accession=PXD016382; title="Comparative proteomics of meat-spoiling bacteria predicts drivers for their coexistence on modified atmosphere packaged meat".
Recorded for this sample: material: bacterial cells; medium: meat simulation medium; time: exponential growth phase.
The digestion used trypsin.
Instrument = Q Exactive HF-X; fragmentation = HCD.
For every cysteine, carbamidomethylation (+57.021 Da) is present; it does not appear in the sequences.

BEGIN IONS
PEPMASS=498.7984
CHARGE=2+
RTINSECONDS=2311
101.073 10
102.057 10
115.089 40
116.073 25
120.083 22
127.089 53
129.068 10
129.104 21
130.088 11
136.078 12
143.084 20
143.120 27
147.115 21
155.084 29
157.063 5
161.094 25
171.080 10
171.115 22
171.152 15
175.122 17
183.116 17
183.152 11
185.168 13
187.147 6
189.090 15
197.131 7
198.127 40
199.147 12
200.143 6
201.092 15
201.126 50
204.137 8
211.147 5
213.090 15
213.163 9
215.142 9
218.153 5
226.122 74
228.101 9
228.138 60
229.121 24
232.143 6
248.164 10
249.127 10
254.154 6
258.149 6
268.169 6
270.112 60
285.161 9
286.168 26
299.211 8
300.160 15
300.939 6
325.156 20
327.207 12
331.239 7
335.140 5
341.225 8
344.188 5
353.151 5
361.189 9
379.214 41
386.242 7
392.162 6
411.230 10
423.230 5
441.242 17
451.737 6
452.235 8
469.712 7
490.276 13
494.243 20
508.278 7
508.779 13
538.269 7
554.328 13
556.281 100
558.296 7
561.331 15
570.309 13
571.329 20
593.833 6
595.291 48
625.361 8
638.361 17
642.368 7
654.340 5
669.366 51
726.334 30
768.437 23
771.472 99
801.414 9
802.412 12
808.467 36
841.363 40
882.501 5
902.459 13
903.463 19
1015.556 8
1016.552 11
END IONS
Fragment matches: imm Q at 101.07 | imm E at 102.06 | y1-H2O at 129.10 | y1-NH3 at 130.09 | y1 at 147.12 | a2 at 198.13 | y2-H2O at 200.14 | y2-NH3 at 201.13 | y2 at 218.15 | b2 at 226.12 | y3 at 331.24 | y7 2+ at 386.24 | y5 at 561.33 | y7 at 771.47 | y8-NH3 at 882.50
Leading candidate: PQPITELAK
Confidence: 99%
Close rivals: none
PTMs: none | Monoisotopic mass: 995.5651 Da | Precursor mass error: +17.1 ppm | Precursor neutral mass: 995.582 Da